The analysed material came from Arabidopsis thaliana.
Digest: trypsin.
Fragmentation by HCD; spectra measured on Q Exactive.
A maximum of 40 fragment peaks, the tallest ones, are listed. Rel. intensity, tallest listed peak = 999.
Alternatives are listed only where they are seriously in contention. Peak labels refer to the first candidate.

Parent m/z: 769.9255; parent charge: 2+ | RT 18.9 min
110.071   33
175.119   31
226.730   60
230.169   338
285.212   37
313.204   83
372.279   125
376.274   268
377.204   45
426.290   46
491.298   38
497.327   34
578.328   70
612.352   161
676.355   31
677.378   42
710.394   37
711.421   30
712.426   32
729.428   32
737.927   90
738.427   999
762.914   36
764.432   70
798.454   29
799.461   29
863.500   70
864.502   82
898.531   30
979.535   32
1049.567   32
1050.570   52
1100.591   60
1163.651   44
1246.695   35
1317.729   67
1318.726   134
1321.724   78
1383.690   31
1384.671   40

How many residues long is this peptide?
10 amino acid residues.

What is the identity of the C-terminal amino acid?
Lysine, written K.

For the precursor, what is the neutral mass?
1537.836 Da, where the mass equals 2 times (m/z − 1.00728).

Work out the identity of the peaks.
y1+ +K[TMT6plex] at 376.274 | y2+ +D at 491.298 | y3+ +S at 578.328 | y5+ +SV at 764.432 | y6+ +V at 863.500 | y8+ +AD at 1049.567 | b1+ +[TMT6plex]-M[Oxidation] at 377.204 | b4+ +IAD at 676.355 | b2-CH4SO+ at 426.290 | b3-CH4SO+ at 497.327 | b4-CH4SO+ at 612.352 | b5-CH4SO+ at 711.421 | b6-CH4SO+ at 798.454 | p-CH4SO++ at 737.927 | intact tag at 230.169 | b6-CH4SO+ M+1 at 799.461

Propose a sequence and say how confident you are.
[TMT6plex]-M[Oxidation]IADVSVSDK[TMT6plex] (confident)

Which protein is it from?
UDP-glucose 6-dehydrogenase 2 (UGD2, Q9LIA8), residues 112 to 121 (not unique: other genes encoding it, 3).

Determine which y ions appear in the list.
y1, y2, y3, y5, y6 and y8.

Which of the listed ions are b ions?
b1 and b4.